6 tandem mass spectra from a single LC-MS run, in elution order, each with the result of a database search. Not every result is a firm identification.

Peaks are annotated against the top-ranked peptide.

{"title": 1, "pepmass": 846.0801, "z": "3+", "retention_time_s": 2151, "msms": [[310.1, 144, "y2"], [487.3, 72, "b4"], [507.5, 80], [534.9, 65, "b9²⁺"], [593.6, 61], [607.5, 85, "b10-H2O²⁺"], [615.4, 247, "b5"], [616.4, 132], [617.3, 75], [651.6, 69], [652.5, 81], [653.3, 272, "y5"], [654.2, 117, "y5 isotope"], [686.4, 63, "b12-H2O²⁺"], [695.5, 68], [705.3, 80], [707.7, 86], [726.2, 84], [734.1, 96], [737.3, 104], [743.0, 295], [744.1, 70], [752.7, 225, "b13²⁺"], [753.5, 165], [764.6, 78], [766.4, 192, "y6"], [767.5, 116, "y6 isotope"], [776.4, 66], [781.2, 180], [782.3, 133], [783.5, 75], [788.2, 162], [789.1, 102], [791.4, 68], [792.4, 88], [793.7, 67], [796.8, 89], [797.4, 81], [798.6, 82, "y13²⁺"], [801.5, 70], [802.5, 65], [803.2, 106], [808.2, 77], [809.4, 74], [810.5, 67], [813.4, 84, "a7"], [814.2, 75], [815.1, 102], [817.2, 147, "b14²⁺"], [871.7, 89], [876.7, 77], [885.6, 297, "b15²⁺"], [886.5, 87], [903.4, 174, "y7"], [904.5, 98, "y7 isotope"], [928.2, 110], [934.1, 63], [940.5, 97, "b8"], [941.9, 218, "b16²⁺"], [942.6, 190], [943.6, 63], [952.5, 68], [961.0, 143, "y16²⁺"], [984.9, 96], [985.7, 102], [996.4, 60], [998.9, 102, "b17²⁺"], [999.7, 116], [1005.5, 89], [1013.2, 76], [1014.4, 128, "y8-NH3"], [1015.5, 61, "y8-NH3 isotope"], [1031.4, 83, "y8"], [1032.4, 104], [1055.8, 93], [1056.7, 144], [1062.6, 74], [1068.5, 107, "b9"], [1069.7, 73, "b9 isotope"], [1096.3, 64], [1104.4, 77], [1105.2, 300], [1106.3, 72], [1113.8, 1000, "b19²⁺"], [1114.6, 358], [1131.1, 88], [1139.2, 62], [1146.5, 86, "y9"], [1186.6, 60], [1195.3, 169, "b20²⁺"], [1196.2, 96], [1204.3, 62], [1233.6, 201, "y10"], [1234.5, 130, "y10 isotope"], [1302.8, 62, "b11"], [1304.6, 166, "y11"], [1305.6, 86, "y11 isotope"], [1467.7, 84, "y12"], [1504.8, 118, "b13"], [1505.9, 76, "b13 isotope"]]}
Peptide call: TRQTKPEVQYASDQHINNDYK selected as M+1
ID confidence: 99%
Calculated mass: 2534.2150 Da
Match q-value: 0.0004

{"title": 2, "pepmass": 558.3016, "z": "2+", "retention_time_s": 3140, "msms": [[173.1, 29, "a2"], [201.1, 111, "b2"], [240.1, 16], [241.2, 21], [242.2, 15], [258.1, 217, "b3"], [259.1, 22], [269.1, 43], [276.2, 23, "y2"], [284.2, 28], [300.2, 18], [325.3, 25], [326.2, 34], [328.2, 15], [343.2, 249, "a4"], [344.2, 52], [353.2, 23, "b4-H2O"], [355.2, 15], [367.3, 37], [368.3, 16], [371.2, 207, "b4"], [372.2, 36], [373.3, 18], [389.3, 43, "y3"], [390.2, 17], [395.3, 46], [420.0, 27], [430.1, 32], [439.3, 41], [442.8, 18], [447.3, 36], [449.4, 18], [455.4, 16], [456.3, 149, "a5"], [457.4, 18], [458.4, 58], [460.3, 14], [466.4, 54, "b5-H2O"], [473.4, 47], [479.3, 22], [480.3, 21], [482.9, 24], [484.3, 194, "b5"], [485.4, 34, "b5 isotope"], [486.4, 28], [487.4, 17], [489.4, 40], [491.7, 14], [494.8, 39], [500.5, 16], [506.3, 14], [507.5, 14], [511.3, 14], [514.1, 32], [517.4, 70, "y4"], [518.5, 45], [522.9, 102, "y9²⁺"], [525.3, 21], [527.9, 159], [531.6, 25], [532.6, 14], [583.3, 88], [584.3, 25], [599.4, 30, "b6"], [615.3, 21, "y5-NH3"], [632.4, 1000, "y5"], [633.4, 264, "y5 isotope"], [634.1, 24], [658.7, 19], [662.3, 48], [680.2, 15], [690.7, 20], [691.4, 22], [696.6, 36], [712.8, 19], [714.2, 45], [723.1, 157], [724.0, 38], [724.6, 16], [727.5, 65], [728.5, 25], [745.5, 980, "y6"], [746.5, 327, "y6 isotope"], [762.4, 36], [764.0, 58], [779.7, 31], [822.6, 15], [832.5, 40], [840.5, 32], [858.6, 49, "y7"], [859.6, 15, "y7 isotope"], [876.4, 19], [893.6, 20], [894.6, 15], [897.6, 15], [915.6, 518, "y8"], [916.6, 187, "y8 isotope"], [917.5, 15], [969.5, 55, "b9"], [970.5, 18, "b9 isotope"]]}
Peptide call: AEGLIN[+0.9840]QLEK
ID confidence: 90%
Could also be: AEGLINQ[+0.9840]LEK 5%
Localization is not certain.
Calculated mass: 1114.5870 Da
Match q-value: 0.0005

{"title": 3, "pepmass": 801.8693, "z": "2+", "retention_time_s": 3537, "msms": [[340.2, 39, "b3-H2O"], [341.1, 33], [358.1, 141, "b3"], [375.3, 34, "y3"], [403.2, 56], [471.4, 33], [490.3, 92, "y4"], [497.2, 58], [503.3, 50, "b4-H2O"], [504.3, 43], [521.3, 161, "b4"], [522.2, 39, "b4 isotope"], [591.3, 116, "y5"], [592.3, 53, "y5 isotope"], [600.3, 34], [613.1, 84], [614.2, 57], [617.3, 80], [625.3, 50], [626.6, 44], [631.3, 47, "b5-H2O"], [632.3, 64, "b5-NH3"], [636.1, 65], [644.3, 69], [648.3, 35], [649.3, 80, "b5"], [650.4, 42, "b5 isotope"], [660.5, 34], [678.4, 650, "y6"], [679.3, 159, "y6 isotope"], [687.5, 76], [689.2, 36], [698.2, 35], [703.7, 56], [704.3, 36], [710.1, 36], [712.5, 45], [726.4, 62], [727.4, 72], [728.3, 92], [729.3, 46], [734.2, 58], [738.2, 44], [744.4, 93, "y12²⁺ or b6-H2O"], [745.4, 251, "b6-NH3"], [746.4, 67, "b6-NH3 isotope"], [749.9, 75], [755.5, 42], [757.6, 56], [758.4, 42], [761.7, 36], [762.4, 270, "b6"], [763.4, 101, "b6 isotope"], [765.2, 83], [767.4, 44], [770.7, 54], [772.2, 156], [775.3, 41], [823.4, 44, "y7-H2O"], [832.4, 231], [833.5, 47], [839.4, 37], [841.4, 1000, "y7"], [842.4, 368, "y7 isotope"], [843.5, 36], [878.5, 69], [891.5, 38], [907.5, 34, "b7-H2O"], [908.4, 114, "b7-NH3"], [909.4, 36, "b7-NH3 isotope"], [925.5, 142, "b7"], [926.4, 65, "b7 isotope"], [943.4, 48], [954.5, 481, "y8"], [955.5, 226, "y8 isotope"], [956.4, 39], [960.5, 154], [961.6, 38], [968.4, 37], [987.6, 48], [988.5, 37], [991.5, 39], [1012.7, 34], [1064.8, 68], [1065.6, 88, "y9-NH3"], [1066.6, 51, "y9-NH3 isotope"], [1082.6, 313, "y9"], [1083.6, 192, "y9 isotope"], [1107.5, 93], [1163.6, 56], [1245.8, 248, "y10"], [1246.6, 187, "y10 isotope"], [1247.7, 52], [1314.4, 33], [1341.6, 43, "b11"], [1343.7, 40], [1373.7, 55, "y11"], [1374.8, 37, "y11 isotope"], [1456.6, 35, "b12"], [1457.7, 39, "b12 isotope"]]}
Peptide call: N[+0.9840]NQYQIYSTDIDK
ID confidence: 60%
Could also be: NN[+0.9840]QYQIYSTDIDK 35%
Localization is not certain.

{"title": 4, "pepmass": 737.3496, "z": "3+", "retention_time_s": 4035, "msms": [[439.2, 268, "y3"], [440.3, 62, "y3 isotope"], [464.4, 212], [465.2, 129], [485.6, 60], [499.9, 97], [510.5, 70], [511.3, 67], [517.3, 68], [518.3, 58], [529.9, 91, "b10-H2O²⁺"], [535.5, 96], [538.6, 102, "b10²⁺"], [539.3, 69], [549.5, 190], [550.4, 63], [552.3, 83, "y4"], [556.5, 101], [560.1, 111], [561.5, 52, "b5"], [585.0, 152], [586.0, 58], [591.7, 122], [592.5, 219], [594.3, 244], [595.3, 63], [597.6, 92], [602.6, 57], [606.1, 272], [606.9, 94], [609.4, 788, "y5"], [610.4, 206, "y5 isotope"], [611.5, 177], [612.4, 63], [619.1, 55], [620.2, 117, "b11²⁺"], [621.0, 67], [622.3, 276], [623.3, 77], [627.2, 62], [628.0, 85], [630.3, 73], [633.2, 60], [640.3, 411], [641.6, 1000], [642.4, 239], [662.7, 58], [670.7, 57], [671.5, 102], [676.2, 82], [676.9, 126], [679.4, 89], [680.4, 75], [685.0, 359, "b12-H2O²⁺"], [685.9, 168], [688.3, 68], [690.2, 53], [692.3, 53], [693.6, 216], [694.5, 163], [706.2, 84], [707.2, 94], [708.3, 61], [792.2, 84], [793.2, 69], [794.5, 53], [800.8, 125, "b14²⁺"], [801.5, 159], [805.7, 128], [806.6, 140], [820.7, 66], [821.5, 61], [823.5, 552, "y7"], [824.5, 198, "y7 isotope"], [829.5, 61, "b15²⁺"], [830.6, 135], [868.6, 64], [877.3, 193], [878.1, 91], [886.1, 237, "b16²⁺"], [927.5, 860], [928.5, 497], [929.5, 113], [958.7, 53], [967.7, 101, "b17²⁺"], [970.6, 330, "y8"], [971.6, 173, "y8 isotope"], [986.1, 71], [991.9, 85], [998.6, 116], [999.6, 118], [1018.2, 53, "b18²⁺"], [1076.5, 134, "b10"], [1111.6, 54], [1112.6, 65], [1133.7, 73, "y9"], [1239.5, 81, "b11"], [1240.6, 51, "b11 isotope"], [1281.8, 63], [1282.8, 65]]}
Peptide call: KMTEANTGNEYFVDGIYTR selected as M+1
ID confidence: 99%
Calculated mass: 2208.0157 Da
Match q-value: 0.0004

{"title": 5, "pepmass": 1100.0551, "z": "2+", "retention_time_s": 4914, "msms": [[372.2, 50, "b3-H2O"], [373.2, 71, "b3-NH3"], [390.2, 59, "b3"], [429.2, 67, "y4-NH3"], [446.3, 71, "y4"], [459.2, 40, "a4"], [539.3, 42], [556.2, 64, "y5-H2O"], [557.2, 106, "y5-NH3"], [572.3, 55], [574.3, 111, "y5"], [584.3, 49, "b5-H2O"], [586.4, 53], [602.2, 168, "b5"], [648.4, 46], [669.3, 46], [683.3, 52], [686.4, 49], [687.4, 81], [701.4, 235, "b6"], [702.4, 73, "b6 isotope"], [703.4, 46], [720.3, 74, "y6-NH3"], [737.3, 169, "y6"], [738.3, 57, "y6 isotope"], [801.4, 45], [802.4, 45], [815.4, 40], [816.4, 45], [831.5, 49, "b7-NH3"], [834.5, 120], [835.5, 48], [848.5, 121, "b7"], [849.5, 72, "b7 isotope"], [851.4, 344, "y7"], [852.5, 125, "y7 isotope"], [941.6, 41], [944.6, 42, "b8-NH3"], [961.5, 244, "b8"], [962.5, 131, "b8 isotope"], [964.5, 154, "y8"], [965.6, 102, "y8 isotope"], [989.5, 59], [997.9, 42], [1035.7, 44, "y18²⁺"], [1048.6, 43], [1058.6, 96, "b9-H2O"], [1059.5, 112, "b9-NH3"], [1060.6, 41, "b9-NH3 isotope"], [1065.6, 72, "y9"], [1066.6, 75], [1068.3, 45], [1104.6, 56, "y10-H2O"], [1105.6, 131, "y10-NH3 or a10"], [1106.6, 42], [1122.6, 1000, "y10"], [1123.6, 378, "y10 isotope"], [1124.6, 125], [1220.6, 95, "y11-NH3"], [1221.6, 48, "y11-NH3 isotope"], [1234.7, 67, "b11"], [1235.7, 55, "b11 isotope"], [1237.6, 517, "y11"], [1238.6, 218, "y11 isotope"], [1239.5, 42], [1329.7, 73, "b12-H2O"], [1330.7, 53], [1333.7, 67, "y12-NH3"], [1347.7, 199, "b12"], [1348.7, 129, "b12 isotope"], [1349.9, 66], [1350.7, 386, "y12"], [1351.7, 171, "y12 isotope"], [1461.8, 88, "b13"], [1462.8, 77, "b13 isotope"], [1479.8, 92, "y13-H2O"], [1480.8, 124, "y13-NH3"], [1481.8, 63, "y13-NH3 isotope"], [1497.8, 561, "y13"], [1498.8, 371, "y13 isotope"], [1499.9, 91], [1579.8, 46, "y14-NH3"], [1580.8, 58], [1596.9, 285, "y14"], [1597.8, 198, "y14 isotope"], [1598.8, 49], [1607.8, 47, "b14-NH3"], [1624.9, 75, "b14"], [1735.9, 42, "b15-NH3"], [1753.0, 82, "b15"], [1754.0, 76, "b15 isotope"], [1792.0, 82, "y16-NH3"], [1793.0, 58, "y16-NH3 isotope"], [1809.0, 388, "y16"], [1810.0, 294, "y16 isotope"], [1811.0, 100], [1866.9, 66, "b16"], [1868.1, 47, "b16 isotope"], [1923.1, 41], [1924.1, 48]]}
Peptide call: KFNPDVFLDGTINYQNQGK selected as M+1
ID confidence: 99%
Calculated mass: 2197.0804 Da
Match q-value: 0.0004

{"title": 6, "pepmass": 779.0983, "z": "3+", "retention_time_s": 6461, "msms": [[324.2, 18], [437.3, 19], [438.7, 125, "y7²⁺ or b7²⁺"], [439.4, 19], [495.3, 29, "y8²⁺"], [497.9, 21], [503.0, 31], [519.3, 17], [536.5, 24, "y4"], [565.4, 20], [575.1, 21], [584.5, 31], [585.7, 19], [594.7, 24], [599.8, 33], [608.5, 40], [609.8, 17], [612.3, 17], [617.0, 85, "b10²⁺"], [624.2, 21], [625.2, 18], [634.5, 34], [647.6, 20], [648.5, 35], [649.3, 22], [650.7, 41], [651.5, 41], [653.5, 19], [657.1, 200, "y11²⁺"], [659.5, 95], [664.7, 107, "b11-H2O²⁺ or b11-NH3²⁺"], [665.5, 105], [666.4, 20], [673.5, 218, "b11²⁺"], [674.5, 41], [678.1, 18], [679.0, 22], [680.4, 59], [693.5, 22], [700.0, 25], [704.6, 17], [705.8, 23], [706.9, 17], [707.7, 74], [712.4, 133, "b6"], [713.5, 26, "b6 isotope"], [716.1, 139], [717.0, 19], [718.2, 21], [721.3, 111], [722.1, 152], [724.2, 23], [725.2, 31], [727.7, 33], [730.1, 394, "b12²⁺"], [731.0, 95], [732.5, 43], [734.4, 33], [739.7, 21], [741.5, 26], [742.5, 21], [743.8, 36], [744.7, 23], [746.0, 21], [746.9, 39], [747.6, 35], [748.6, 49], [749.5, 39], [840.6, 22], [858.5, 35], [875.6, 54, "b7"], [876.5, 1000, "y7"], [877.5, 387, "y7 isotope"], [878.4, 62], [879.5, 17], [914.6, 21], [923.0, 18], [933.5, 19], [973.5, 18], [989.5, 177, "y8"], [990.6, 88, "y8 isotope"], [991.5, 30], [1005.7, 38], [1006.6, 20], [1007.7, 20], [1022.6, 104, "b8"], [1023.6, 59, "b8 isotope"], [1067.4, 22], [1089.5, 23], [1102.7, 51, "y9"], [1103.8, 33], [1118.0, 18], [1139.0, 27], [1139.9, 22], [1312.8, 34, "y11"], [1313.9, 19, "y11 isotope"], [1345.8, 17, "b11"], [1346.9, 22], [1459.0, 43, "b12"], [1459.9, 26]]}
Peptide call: QKIENVYFPLLIPQDFIEK selected as M+1
ID confidence: 99%
Calculated mass: 2333.2671 Da
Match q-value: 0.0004

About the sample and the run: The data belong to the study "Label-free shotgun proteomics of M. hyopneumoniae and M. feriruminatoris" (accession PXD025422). The study covers Mesomycoplasma hyopneumoniae 232 and Mycoplasma feriruminatoris. Sample details: strain: 232; material: cells; medium: Hayflick medium without glucose with 0.5% sodium pyruvate; time: 48 h growth. The peptides result from digestion with trypsin. Fragment spectra were generated by CID and measured on LTQ Orbitrap Velos. Expect fragment mass errors of up to 0.5 m/z.